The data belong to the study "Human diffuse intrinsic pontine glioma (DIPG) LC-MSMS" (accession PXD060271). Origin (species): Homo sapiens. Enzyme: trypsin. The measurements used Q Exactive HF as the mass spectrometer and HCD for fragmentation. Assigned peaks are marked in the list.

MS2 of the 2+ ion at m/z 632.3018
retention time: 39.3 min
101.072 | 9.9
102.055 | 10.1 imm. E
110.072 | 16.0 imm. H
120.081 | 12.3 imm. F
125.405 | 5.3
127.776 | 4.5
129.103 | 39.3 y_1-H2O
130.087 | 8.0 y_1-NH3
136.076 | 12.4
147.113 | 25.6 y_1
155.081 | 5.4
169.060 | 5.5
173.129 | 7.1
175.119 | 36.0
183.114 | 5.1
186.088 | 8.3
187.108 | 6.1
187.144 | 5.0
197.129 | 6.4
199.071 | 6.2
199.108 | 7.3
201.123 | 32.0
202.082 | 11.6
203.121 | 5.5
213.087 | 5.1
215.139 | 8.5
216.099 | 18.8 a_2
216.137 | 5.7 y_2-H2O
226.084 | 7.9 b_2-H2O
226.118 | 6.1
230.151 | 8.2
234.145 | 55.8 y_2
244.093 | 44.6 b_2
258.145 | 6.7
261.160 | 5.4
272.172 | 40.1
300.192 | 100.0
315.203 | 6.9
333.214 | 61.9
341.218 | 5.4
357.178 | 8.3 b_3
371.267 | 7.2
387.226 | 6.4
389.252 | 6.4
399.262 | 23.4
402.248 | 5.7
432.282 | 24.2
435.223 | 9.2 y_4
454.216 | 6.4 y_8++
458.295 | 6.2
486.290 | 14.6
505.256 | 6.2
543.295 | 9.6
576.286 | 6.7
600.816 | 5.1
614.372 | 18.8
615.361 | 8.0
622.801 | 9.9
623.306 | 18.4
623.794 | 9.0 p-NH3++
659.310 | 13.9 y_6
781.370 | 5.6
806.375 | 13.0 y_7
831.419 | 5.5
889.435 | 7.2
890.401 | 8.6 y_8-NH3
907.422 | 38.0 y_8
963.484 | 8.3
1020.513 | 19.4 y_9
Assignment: NEITFSHNSSK, 99%
Modified residues: none
Molecular formula: C53H82N16O20
Monoisotopic mass: 1262.5891 Da
Error: -0.1 ppm
Protein match: CASP8-associated protein 2 (CASP8AP2, Q9UKL3)
Protein's organism: Homo sapiens
Observed mass: 1262.589 Da
Residues whose order the peaks leave open: N1-E2, S6-H7, N8-S9